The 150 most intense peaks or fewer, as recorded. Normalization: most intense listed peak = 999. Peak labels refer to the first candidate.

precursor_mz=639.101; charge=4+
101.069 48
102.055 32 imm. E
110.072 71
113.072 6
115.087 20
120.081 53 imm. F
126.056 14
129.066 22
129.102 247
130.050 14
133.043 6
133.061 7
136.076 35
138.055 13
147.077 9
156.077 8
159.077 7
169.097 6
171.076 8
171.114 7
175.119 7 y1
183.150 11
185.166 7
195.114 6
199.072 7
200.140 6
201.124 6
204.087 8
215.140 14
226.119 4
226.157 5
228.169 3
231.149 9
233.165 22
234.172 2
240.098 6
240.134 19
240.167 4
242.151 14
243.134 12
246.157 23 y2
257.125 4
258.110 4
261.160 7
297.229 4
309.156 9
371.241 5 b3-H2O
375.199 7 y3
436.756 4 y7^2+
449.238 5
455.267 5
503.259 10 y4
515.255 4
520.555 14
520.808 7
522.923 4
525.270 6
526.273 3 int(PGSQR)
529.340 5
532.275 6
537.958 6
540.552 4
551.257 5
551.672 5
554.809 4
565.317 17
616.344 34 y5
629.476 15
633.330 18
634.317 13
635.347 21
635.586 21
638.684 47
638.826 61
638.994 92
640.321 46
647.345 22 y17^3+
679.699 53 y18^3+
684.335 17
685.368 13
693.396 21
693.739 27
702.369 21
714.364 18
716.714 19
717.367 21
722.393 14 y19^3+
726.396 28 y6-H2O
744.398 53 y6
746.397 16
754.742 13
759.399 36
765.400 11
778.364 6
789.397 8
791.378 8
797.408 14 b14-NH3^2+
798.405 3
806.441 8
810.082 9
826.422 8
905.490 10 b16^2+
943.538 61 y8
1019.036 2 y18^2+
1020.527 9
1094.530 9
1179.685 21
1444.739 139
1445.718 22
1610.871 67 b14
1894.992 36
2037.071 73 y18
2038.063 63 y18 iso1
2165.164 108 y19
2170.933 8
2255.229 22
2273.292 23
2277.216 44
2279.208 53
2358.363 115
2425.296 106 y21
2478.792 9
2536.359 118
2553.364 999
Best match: KFLQPGSQRKPPMDAKQIQEAR
Match confidence: fairly confident
Mods: none; Measured neutral mass: 2552.375 Da

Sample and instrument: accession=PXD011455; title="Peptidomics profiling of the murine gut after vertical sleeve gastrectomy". Source species: Mus musculus. Sample conditions: extract: 80% acetonitrile supernatant, HLB solid phase extraction, reduced and alkylated peptides. No protease digestion was performed before the peptides were measured. Measured on Q Exactive.